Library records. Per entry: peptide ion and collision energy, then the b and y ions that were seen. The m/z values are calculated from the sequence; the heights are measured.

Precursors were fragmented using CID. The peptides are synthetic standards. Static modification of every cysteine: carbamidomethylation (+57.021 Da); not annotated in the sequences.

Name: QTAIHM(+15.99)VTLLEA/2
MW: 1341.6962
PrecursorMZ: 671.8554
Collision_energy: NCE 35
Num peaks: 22
219.098 5 y_2
332.182 8 y_3
399.202 3 b_7^2
414.235 1 b_4
445.266 4 y_4
449.726 3 b_8^2
465.242 3 y_8^2
506.268 20 b_9^2
521.784 3 y_9^2
546.313 8 y_5
551.294 3 b_5
557.302 5 y_10^2
562.810 23 b_10^2
607.826 3 y_11^2
627.332 100 b_11^2
645.382 4 y_6
797.397 11 b_7
898.445 9 b_8
929.476 3 y_8
1011.529 27 b_9
1113.597 1 y_10
1124.613 30 b_10

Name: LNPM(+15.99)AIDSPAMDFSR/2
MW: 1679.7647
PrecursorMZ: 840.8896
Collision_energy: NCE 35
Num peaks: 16
409.219 1 y_3
524.246 2 y_4
543.260 2 b_5
655.287 1 y_5
656.344 5 b_6
727.326 100 y_13^2
771.371 2 b_7
784.348 1 y_14^2
823.377 7 y_7
858.403 2 b_8
910.409 7 y_8
1025.436 11 y_9
1026.492 4 b_10
1138.520 4 y_10
1209.557 3 y_11
1453.645 1 y_13

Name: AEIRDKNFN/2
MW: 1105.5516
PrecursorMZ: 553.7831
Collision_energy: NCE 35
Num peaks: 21
201.087 8 b_2
235.640 2 b_4^2
261.637 6 y_4^2
280.129 10 y_2
314.171 3 b_3
357.201 4 b_6^2
394.172 3 y_3
397.201 4 y_6^2
414.222 4 b_7^2
453.743 100 y_7^2
470.272 9 b_4
487.756 44 b_8^2
518.265 6 y_8^2
522.267 31 y_4
585.299 12 b_5
637.294 4 y_5
713.394 18 b_6
793.395 4 y_6
827.437 16 b_7
906.479 2 y_7
974.505 1 b_8

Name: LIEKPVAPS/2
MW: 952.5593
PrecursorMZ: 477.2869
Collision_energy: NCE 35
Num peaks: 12
203.103 47 y_2
227.175 31 b_2
274.140 5 y_3
356.218 5 b_3
420.745 9 y_8^2
424.766 21 b_8^2
470.261 2 y_5
598.356 10 y_6
680.434 8 b_6
727.398 100 y_7
751.471 75 b_7
840.483 2 y_8